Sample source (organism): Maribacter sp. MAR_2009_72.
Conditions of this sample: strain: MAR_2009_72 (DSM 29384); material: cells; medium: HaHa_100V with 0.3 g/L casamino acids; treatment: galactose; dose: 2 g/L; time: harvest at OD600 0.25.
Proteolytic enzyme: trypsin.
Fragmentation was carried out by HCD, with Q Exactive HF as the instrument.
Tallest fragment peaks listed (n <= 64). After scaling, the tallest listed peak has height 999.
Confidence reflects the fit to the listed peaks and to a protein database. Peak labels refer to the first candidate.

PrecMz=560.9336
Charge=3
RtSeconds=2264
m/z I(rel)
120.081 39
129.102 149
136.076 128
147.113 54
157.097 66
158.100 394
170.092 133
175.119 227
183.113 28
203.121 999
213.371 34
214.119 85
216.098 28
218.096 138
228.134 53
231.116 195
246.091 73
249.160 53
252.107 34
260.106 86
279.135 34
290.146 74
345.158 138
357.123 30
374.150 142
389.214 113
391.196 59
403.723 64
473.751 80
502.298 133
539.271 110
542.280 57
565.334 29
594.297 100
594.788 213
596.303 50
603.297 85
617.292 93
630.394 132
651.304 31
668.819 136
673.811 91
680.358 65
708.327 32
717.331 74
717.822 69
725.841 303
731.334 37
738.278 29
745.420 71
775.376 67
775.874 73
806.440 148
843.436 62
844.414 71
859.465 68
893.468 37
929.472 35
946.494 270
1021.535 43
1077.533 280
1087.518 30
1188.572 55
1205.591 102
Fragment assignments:
y(1) 175.119
y(2) 290.146
y(3) 389.214
y(4) 502.298
y(5) 630.394
y(6) 745.420
y(7) 859.465
y(8) 946.494
y(8)++ 473.751
y(9) 1077.533
y(9)++ 539.271
y(10) 1205.591
y(10)++ 603.297
y(11)++ 668.819
y(12)++ 725.841
y(13)++ 775.376
b(2) 231.116
b(3) 345.158
y(8)-NH3 929.472
y(10)-NH3 1188.572
y(10)-H2O++ 594.297
y(10)-NH3++ 594.788
y(12)-NH3++ 717.331
a(2) 203.121
int. VN 214.119
int. NM-CO 218.096
int. NM 246.091
int. MQ 260.106
int. NMQ 374.150
y(13)++ iso1 775.874
Best match: MVNMQMSNDKLVDR - 99%
Modifications: none
Chemical formula: C67H117N21O23S3
Calculated monoisotopic mass: 1679.7793 Da
Precursor error: -0.2 ppm
Bonds covered: 13 of 13
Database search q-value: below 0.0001
Observed mass: 1679.779 Da